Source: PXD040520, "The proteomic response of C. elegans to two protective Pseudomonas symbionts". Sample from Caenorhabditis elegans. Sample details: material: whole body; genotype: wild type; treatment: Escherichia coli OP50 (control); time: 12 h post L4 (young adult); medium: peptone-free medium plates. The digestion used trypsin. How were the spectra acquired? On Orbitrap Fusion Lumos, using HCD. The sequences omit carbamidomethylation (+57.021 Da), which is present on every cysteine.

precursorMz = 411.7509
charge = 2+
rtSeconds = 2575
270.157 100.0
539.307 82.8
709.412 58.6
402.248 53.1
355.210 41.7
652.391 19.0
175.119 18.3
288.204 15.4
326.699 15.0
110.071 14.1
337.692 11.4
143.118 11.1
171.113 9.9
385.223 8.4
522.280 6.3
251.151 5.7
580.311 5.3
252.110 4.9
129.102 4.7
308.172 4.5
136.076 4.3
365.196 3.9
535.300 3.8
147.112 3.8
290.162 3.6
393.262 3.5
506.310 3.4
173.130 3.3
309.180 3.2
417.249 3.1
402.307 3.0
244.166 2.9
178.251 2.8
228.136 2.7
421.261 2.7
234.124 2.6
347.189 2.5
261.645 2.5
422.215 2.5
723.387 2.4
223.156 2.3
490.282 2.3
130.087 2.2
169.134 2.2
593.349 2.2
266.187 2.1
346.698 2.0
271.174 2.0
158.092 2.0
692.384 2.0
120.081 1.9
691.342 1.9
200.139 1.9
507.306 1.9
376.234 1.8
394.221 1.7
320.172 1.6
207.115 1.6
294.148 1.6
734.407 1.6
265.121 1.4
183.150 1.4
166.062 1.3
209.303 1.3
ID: LGLHNIR (60%); or LGLHNLR (40%)
Peak labels (best match):
110.07  immonium H
143.12  a_2+
158.09  y_1-NH3+
171.11  b_2+
175.12  y_1+
200.14  NI-CO internal
223.16  LH-CO internal
228.14  NI internal
251.15  LH internal
252.11  HN internal
261.65  y_4-NH3++
266.19  b_3-H2O+
270.16  y_4++
271.17  y_2-NH3+
288.20  y_2+
308.17  GLH internal
326.70  y_5++
346.70  y_6-NH3++
355.21  y_6++
365.20  LHN internal
385.22  y_3-NH3+
393.26  a_4+
402.25  y_3+
421.26  b_4+
422.22  GLHN internal
507.31  a_5+
522.28  y_4-NH3+
535.30  b_5+
539.31  y_4+
652.39  y_5+
692.38  y_6-NH3+
709.41  y_6+